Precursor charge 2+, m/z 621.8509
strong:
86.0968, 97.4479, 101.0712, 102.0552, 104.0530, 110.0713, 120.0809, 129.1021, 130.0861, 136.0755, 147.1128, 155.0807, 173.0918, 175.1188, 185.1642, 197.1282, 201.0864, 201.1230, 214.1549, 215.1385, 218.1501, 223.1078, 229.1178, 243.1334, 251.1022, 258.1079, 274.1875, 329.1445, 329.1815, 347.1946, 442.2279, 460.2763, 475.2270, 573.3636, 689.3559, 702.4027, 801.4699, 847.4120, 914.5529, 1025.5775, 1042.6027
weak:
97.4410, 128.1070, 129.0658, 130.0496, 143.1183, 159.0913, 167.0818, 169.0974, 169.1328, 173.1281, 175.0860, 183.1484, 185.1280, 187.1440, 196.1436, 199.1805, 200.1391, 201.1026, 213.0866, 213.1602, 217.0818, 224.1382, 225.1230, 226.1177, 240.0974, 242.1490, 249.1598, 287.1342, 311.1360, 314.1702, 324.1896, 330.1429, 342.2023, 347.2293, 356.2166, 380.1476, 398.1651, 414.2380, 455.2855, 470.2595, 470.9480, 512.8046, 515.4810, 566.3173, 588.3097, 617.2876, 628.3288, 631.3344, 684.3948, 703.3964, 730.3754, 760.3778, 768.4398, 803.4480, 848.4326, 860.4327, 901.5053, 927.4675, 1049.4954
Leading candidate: AEQLVEILEAK [very high]
Modifications: none; Elemental formula: C55H95N13O19; Matched intensity: 64%; Cleavages seen: 9 of 10; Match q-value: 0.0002; Source protein: Cholesterol 24-hydroxylase (Cyp46a1, Q9WVK8); Position in protein: 161-171; Measured neutral mass: 1241.687 Da; Order not shown by the fragments: A1-E2
Peak assignments:
y_1: 147.1128
y_2: 218.1501
y_3: 347.1946
y_4: 460.2763
y_5: 573.3636
y_6: 702.4027
y_7: 801.4699
y_8: 914.5529
y_9: 1042.6027
b_2: 201.0864
b_3: 329.1445
b_4: 442.2279
y_1-H2O: 129.1021
y_1-NH3: 130.0861
y_2-H2O: 200.1391
y_2-NH3: 201.1230
y_3-H2O: 329.1815
y_6-H2O: 684.3948
y_9-NH3: 1025.5775
y_9-H2O²⁺: 512.8046
b_3-H2O: 311.1360
a_2: 173.0918
int LV-CO: 185.1642
int LV: 213.1602
int QL-CO: 214.1549
int EI-CO: 215.1385
int EI-H2O: 225.1230
int VE: 229.1178
int EQ-H2O: 240.0974
int QL: 242.1490
int EI: 243.1334
int EQ: 258.1079
int LEA: 314.1702
int LVE-H2O: 324.1896
int LVE: 342.2023
int EIL: 356.2166
int LVEI: 455.2855
int EQLV: 470.2595
imm L/I: 86.0968
imm Q: 101.0712
imm E: 102.0552

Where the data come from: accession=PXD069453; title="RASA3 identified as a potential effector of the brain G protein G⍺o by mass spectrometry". The sample was taken from Mus musculus. Recorded for this sample: material: whole brain lysate immunoprecipitate; treatment: anti-Gαo IP, GDP; dose: 100 µM nucleotide; extract: gel plug in-gel tryptic digest. Proteins were cut into peptides with trypsin. Fragmentation was carried out by HCD, with Q Exactive Plus as the instrument.